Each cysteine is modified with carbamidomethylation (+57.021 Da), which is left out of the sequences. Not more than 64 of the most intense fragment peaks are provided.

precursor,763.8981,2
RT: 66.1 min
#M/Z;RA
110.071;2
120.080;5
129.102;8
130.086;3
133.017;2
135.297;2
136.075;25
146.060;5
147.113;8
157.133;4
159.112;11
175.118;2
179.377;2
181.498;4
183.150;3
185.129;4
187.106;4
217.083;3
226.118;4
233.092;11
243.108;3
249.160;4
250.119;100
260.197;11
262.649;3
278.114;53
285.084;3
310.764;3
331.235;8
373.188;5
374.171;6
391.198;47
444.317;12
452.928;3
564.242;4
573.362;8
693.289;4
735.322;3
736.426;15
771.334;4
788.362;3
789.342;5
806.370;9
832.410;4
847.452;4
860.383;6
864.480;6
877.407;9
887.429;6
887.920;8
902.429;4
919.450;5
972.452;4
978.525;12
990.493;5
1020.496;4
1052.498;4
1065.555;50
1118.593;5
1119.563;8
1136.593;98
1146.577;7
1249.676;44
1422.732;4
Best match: NYIASNQYELALK
Est. probability: 0.99
Close rivals: none close
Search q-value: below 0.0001
Source protein: PCI domain-containing protein (TGME49_292220, S8G8Q2)
Protein positions: 275-287
Protein's organism: Toxoplasma gondii
Residues the ladder does not order: N1-Y2
Fragment assignments:
250.12: a2
1136.59: y10
278.11: b2
1065.56: y9
391.20: b3
1249.68: y11
136.08: Y immonium
736.43: y6
444.32: y4
978.53: y8
260.20: y2
129.10: y1-H2O
147.11: y1
573.36: y5
331.24: y3
1119.56: y10-NH3
374.17: b3-NH3
864.48: y7
373.19: b3-H2O
1118.59: y10-H2O
185.13: internal IA
847.45: y7-NH3
157.13: internal IA-CO
243.11: internal NQ
130.09: y1-NH3

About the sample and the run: The sample analysed here came from Toxoplasma gondii ME49. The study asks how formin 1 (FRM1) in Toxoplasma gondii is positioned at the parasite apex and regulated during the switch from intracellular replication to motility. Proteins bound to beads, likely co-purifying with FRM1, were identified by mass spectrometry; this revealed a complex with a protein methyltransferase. Cleavage enzyme: trypsin. The instrument used was Orbitrap Eclipse.